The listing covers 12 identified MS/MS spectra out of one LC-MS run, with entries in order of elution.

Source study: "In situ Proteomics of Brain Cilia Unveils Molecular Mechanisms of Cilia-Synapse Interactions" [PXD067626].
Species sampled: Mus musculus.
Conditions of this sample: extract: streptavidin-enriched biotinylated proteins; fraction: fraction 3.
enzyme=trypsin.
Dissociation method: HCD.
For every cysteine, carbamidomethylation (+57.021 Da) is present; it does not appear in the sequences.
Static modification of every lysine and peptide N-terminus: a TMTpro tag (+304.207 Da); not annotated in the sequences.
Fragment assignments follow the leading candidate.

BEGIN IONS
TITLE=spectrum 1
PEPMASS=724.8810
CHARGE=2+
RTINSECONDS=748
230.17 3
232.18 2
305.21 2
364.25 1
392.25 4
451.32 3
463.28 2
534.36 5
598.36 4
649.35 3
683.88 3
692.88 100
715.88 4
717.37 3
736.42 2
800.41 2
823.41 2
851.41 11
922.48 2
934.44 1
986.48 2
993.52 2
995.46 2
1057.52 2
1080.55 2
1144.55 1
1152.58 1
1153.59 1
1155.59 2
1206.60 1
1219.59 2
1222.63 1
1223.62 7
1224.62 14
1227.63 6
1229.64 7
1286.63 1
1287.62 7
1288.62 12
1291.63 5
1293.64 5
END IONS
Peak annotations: {"305.21": "whole tag", "364.25": "a1", "392.25": "b1", "451.32": "y1", "463.28": "b2", "534.36": "y2-64", "598.36": "y2", "649.35": "b4", "692.88": "precursor-64^2", "715.88": "precursor-18^2", "800.41": "y4", "823.41": "a6", "851.41": "b6", "922.48": "y6-64", "934.44": "b7-64", "986.48": "y6", "993.52": "y7-64", "1057.52": "y7"}
Hits:
1. SAGESDM[Oxidation]K (confident, 99%)
Formula: C47[13C]14H103N11[15N]4O22S
Precursor mass error: +0.0 ppm
Protein: Very long chain fatty acid elongase 5 (Elovl5, Q8BHI7)
Residues: 101-108
Stretches of unproven order: G3-E4, S5-D6

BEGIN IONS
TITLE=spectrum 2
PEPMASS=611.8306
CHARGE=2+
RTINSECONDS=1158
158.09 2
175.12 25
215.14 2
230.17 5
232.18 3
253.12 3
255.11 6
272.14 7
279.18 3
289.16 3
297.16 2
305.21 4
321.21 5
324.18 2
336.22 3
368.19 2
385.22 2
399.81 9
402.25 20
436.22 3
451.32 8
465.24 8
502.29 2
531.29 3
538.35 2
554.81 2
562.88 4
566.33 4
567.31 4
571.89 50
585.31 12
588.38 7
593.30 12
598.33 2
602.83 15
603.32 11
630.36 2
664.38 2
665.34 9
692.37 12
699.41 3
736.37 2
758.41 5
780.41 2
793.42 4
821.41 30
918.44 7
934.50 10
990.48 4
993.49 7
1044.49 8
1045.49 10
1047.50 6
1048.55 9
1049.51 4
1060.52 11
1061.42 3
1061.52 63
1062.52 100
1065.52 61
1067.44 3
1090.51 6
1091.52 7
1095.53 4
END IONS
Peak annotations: {"158.09": "y1-17", "175.12": "y1", "272.14": "y2-17", "289.16": "y2", "305.21": "whole tag", "385.22": "y3-17", "402.25": "y3", "465.24": "b1", "531.29": "y4", "593.30": "b2", "603.32": "precursor-17^2", "630.36": "y5", "664.38": "a3", "692.37": "b3", "758.41": "y6", "793.42": "a4", "821.41": "b4", "934.50": "b5", "1048.55": "b6"}
Hits:
1. CQVELNR (confident, 99%)
Formula: C44[13C]7H88N14[15N]2O16S
Precursor mass error: +0.5 ppm
Protein: Large ribosomal subunit protein bL20m (Mrpl20, Q9CQL4)
Residues: 93-99
Stretches of unproven order: none

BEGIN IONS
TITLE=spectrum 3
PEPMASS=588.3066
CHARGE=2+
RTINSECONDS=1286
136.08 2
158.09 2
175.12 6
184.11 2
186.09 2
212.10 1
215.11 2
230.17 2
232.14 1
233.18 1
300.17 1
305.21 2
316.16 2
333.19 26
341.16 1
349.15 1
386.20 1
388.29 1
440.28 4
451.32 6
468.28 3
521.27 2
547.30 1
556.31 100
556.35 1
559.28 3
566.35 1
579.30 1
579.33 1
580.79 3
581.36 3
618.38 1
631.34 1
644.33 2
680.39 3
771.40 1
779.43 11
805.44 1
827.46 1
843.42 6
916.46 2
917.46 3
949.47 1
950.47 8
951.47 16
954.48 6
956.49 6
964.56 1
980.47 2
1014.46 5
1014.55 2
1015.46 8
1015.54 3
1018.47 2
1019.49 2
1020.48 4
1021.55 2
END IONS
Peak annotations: {"136.08": "immonium Y", "158.09": "y1-17", "175.12": "y1", "215.11": "y2-17", "232.14": "y2", "305.21": "whole tag", "316.16": "y3-17", "333.19": "y3", "440.28": "a1", "468.28": "b1", "556.31": "precursor-64^2", "579.30": "precursor-18^2", "581.36": "b2", "644.33": "y6-64", "779.43": "b4-64", "843.42": "b4"}
Hits:
1. YLM[Oxidation]DTGR (confident, 98%)
Formula: C44[13C]7H83N11[15N]2O16S
Precursor mass error: +0.8 ppm
Protein: EH domain-binding protein 1 (Ehbp1, Q69ZW3)
Residues: 1101-1107
Stretches of unproven order: M3-D4

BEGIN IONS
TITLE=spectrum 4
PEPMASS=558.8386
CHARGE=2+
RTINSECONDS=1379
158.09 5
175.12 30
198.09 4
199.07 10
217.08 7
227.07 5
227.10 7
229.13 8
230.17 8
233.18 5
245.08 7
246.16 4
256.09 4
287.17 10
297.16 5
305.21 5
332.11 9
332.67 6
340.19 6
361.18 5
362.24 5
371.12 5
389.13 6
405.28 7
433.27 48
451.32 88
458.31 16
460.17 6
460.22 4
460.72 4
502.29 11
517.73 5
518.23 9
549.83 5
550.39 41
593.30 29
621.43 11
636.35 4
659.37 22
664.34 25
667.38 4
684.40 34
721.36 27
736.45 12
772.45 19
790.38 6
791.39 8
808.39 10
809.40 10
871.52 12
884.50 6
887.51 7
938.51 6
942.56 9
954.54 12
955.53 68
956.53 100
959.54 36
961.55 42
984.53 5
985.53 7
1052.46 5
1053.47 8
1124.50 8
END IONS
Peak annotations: {"158.09": "y1-17", "175.12": "y1", "229.13": "y2-17", "246.16": "y2", "305.21": "whole tag", "340.19": "internal-PEI", "405.28": "a1", "433.27": "b1", "458.31": "y4", "549.83": "precursor-18^2", "659.37": "b3", "667.38": "y6-17", "684.40": "y6", "772.45": "b4", "871.52": "b5", "942.56": "b6"}
Hits:
1. QPEIVAR (probable, 90%)
Formula: C43[13C]7H86N12[15N]2O14
Precursor mass error: +0.3 ppm
Protein: Cholesterol 24-hydroxylase (Cyp46a1, Q9WVK8)
Residues: 321-327
Stretches of unproven order: P2-E3

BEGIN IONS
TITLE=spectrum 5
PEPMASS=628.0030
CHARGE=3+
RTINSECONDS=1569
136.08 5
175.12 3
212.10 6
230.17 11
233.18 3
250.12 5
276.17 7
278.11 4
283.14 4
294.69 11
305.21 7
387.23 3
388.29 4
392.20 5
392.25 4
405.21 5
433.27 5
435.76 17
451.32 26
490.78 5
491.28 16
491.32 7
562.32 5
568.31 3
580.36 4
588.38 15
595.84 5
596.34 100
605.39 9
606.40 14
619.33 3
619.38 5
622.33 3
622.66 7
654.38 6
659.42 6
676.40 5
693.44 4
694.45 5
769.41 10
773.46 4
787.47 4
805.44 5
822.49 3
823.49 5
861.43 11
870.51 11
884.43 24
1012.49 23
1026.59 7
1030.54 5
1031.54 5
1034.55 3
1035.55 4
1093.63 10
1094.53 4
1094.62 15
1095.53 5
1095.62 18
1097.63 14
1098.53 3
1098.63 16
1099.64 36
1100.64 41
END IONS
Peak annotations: {"136.08": "immonium Y", "283.14": "internal-PNA", "294.69": "y2^2", "305.21": "whole tag", "387.23": "y4^2", "392.25": "b1", "435.76": "y5^2", "451.32": "y1", "491.28": "y6-17^2", "491.32": "b2", "588.38": "y2", "622.33": "precursor-17^3", "622.66": "precursor-17^3+i", "654.38": "b3", "659.42": "y3", "769.41": "b4", "773.46": "y4", "870.51": "y5", "884.43": "b5", "1012.49": "b6"}
Hits:
1. SVYDDQPNAHK (confident, 99%)
Formula: C70[13C]14H130N18[15N]4O26
Precursor mass error: -0.3 ppm
Protein: Exocyst complex component 6 (Exoc6, Q8R313)
Residues: 35-45
Stretches of unproven order: none

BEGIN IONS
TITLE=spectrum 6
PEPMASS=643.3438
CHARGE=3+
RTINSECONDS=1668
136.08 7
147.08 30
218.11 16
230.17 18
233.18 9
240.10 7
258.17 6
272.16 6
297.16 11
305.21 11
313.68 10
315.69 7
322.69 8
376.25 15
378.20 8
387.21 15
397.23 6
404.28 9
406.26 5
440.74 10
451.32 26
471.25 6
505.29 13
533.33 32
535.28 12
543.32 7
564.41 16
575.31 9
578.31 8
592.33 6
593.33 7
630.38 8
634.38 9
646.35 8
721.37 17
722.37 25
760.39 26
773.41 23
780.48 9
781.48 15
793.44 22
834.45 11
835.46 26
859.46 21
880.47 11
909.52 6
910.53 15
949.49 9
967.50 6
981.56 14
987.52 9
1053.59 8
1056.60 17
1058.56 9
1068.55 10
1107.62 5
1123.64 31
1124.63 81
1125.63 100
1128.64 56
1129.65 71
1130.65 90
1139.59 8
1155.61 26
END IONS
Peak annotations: {"272.16": "b2^2", "305.21": "whole tag", "313.68": "b3-18^2", "322.69": "b3^2", "378.20": "b4-18^2", "387.21": "b4^2", "406.26": "b1", "471.25": "b6^2", "535.28": "b7^2", "543.32": "b2", "575.31": "y5", "578.31": "y11^2", "646.35": "y6", "760.39": "y7", "773.41": "b4", "859.46": "y8", "987.52": "y9", "1058.56": "y10", "1155.61": "y11"}
Hits:
1. THTEPAQVNASLAER (confident, 99%)
Formula: C75[13C]7H135N23[15N]2O28
Precursor mass error: +0.6 ppm
Protein: Synaptojanin-2 (Synj2, Q9D2G5)
Residues: 1392-1406
Stretches of unproven order: S11-R15

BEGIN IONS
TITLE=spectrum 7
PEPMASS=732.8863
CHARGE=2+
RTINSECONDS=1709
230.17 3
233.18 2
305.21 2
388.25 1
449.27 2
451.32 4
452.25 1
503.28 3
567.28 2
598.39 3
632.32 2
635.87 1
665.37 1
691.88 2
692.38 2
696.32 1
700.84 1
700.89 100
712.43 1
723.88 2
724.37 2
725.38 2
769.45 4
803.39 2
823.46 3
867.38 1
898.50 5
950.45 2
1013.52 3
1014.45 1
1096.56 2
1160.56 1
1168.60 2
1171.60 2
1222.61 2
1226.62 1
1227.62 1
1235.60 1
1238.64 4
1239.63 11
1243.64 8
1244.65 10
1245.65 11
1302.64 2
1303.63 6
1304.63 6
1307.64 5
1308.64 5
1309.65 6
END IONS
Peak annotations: {"305.21": "whole tag", "451.32": "y1", "452.25": "b1", "503.28": "b2-64", "567.28": "b2", "598.39": "y2", "632.32": "b3-64", "696.32": "b3", "700.89": "precursor-64^2", "712.43": "y3", "723.88": "precursor-18^2", "724.37": "precursor-17^2", "769.45": "y4", "803.39": "b5-64", "867.38": "b5", "898.50": "y5", "950.45": "b6-64", "1013.52": "y6", "1014.45": "b6"}
Hits:
1. M[Oxidation]DEGNFK (probable, 90%)
Formula: C51[13C]14H103N11[15N]4O20S
Precursor mass error: +0.3 ppm
Protein: Neural cell adhesion molecule 1 (Ncam1, P13595)
Residues: 1023-1029
Stretches of unproven order: none

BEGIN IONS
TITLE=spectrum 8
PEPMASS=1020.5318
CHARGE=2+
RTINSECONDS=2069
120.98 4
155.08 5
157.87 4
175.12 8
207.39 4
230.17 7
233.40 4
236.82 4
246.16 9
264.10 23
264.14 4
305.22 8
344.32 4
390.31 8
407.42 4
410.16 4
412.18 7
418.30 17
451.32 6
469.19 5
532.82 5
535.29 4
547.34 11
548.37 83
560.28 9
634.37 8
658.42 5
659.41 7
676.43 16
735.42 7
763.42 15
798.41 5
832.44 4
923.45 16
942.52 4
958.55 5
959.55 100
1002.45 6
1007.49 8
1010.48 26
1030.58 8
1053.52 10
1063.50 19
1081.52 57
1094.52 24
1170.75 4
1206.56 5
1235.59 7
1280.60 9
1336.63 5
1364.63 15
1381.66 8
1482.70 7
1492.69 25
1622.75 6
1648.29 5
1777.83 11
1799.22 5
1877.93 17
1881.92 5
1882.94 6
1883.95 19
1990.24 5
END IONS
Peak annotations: {"155.08": "internal-PG", "305.22": "whole tag", "390.31": "a1", "412.18": "internal-PGEQ", "418.30": "b1", "451.32": "y1", "547.34": "b2", "548.37": "y2", "634.37": "b3", "658.42": "y3-18", "659.41": "y3-17", "676.43": "y3", "735.42": "a4", "763.42": "b4", "923.45": "b5", "942.52": "y6-17", "959.55": "y6", "1010.48": "b6", "1030.58": "y7", "1053.52": "a7", "1063.50": "b7-18", "1081.52": "b7", "1235.59": "b9", "1336.63": "a10", "1364.63": "b10", "1492.69": "b11", "1622.75": "y12"}
Hits:
1. LESECSAPGEQPK (confident, 99%)
Formula: C74[13C]14H144N18[15N]4O30S
Precursor mass error: -0.0 ppm
Stretches of unproven order: P8-G9

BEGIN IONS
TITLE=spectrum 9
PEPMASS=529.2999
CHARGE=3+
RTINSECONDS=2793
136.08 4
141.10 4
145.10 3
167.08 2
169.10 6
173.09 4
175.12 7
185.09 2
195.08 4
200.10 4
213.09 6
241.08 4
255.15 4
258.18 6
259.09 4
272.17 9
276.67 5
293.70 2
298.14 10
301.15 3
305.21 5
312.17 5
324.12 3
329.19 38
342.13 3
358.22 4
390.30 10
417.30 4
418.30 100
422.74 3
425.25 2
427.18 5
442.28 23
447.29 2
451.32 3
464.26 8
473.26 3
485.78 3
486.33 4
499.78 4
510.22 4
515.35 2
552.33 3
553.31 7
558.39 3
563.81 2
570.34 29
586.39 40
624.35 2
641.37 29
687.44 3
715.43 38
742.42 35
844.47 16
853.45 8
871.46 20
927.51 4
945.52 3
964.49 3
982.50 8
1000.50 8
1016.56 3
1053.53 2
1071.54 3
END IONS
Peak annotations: {"141.10": "internal-PA-28", "145.10": "internal-TA-28", "169.10": "internal-PA", "173.09": "internal-TA", "175.12": "y1", "200.10": "internal-AQ", "241.08": "internal-EE-18", "255.15": "y2-17", "259.09": "internal-EE", "272.17": "y2", "298.14": "internal-PAE", "301.15": "internal-TAQ", "305.21": "whole tag", "312.17": "y3-17", "329.19": "y3", "390.30": "a1", "418.30": "b1", "425.25": "y4-17", "427.18": "internal-PAEE", "442.28": "y4", "515.35": "b2", "553.31": "y5-17", "558.39": "a3", "570.34": "y5", "586.39": "b3", "624.35": "y6-17", "641.37": "y6", "687.44": "a4", "715.43": "b4", "742.42": "y7", "844.47": "b5", "853.45": "y8-18", "871.46": "y8", "927.51": "b6-18", "945.52": "b6", "982.50": "y9-18", "1000.50": "y9", "1016.56": "b7", "1053.53": "y10-18", "1071.54": "y10"}
Hits:
1. IPAEETAQLGPR (confident, 99%)
Formula: C63[13C]7H117N17[15N]2O22
Precursor mass error: -1.1 ppm
Protein: Spatacsin (Spg11, Q3UHA3)
Residues: 30-41
Stretches of unproven order: none

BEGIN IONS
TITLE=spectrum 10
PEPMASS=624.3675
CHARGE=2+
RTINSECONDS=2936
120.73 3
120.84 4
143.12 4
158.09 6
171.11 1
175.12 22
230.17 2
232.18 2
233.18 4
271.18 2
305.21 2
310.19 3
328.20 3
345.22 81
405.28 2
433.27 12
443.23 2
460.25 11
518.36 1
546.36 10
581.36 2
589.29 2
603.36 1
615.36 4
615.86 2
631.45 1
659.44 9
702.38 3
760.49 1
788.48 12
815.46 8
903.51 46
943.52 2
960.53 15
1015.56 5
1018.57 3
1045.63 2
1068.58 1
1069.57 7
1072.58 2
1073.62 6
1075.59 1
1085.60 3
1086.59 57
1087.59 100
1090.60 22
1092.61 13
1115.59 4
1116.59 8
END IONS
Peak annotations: {"143.12": "internal-GI-28", "158.09": "y1-17", "171.11": "internal-GI", "175.12": "y1", "271.18": "y2-17", "305.21": "whole tag", "328.20": "y3-17", "345.22": "y3", "405.28": "a1", "433.27": "b1", "443.23": "y4-17", "460.25": "y4", "518.36": "a2", "546.36": "b2", "589.29": "y5", "615.36": "precursor-18^2", "615.86": "precursor-17^2", "631.45": "a3", "659.44": "b3", "702.38": "y6", "760.49": "a4", "788.48": "b4", "815.46": "y7", "903.51": "b5", "960.53": "b6", "1045.63": "a7", "1073.62": "b7"}
Hits:
1. QLLEDGIR (confident, 99%)
Formula: C48[13C]7H95N13[15N]2O17
Precursor mass error: -0.1 ppm
Protein: WASH complex subunit 5 (Washc5, Q8C2E7)
Residues: 704-711
Stretches of unproven order: none

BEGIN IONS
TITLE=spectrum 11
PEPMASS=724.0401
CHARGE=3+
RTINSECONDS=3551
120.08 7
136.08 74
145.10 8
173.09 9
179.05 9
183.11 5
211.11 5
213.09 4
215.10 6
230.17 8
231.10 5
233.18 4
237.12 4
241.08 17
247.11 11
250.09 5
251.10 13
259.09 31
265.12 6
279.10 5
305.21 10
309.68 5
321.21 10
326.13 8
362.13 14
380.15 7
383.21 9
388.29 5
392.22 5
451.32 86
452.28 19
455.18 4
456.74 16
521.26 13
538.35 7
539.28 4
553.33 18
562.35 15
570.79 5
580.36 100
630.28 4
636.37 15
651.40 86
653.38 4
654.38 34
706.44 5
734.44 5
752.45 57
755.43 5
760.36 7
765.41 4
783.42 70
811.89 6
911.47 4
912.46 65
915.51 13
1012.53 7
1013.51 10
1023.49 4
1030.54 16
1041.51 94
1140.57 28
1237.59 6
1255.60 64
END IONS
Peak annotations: {"120.08": "immonium F", "136.08": "immonium Y", "145.10": "internal-TA-28", "173.09": "internal-TA", "213.09": "internal-TE-18", "215.10": "internal-VD", "231.10": "internal-TE", "237.12": "internal-YT-28", "241.08": "internal-EE-18", "247.11": "internal-YT-18", "251.10": "internal-DY-28", "259.09": "internal-EE", "265.12": "internal-YT", "279.10": "internal-DY", "305.21": "whole tag", "362.13": "internal-DYT-18", "380.15": "internal-DYT", "451.32": "y1", "452.28": "b1", "553.33": "b2", "562.35": "y2-18", "580.36": "y2", "636.37": "b3-18", "651.40": "y3", "654.38": "b3", "734.44": "y4-18", "752.45": "y4", "755.43": "a4", "765.41": "b4-18", "783.42": "b4", "912.46": "b5", "915.51": "y5", "1012.53": "y6-18", "1013.51": "y6-17", "1023.49": "b6-18", "1030.54": "y6", "1041.51": "b6", "1140.57": "b7", "1237.59": "b8-18", "1255.60": "b8"}
Hits:
1. FTTEEEVDYTAEK (confident, 99%)
Formula: C84[13C]14H150N16[15N]4O34
Precursor mass error: +0.5 ppm
Stretches of unproven order: none

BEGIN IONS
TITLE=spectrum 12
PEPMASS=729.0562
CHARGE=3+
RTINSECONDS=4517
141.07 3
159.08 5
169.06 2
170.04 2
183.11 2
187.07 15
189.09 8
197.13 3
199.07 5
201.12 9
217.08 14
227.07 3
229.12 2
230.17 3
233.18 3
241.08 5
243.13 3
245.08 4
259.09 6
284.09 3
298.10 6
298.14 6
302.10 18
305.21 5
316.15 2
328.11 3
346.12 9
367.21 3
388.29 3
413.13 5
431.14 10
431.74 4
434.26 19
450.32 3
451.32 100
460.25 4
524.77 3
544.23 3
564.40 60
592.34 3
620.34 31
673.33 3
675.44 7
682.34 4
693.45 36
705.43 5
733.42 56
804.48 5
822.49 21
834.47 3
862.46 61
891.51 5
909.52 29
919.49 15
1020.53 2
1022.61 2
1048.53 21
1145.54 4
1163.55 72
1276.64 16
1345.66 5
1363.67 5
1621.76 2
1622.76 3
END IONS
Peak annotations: {"159.08": "internal-EG-28", "169.06": "internal-EG-18", "183.11": "internal-LS-18", "187.07": "internal-EG", "189.09": "internal-SE-28", "199.07": "internal-SE-18", "201.12": "internal-LS", "217.08": "internal-SE", "227.07": "internal-ED-18", "229.12": "internal-DL", "241.08": "internal-EE-18", "243.13": "internal-LE", "245.08": "internal-ED", "259.09": "internal-EE", "284.09": "internal-GED-18", "298.14": "internal-DLS-18", "302.10": "internal-GED", "305.21": "whole tag", "316.15": "internal-DLS", "328.11": "internal-SEE-18", "346.12": "internal-SEE", "431.14": "internal-EGED", "434.26": "b1", "451.32": "y1", "564.40": "y2", "592.34": "a2", "620.34": "b2", "675.44": "y3-18", "693.45": "y3", "705.43": "a3", "733.42": "b3", "804.48": "y4-18", "822.49": "y4", "834.47": "a4", "862.46": "b4", "891.51": "y5-18", "909.52": "y5", "919.49": "b5", "1020.53": "a6", "1022.61": "y6", "1048.53": "b6", "1145.54": "b7-18", "1163.55": "b7", "1276.64": "b8", "1345.66": "b9-18", "1363.67": "b9", "1621.76": "b11", "1622.76": "b11+i"}
Hits:
1. EWLEGEDLSEELK (confident, 99%)
Formula: C85[13C]14H155N17[15N]4O33
Precursor mass error: +0.9 ppm
Protein: Cytoskeleton-associated protein 5 (Ckap5, A2AGT5)
Residues: 976-988
Stretches of unproven order: none